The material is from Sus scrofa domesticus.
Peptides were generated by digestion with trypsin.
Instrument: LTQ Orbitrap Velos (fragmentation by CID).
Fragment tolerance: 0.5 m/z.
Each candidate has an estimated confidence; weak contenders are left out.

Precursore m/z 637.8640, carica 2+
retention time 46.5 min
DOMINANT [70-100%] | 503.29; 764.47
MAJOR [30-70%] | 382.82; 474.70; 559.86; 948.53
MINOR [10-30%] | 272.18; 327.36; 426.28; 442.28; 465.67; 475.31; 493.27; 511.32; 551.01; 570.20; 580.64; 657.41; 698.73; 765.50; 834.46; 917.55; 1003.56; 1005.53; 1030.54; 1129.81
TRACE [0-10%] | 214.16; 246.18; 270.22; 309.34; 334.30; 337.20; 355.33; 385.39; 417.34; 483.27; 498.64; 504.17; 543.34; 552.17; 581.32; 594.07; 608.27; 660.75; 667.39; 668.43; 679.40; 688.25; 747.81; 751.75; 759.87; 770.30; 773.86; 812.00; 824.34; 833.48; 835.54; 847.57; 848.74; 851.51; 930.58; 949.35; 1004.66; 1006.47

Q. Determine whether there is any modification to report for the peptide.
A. No, there is none to report.

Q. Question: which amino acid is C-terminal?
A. Arginine, symbol R.

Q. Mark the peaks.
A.
- 272.18: y2
- 385.39: y3
- 442.28: y4
- 570.20: y5
- 667.39: y6
- 334.30: y6++
- 764.47: y7
- 382.82: y7++
- 851.51: y8
- 426.28: y8++
- 948.53: y9
- 474.70: y9++
- 1005.53: y10
- 503.29: y10++
- 559.86: y11++
- 270.22: b3
- 327.36: b4
- 511.32: b6
- 608.27: b7
- 833.48: b9
- 1003.56: b11
- 834.46: y8-NH3
- 930.58: y9-H2O
- 309.34: b4-H2O
- 493.27: b6-H2O
- 483.27: a6
- 765.50: y7 13C
- 949.35: y9 13C
- 1004.66: b11 13C
- 1006.47: y10 13C

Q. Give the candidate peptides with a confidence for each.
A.
- GVLGPSPPQGLPR, 0.99

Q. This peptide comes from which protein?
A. B9 domain-containing protein 1 (B9D1, A0A8D0W5H9), residues 192 to 204.

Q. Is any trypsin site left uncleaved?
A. No, none.

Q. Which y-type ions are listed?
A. y2, y3, y4, y5, y6, y7, y8, y9, y10 and y11.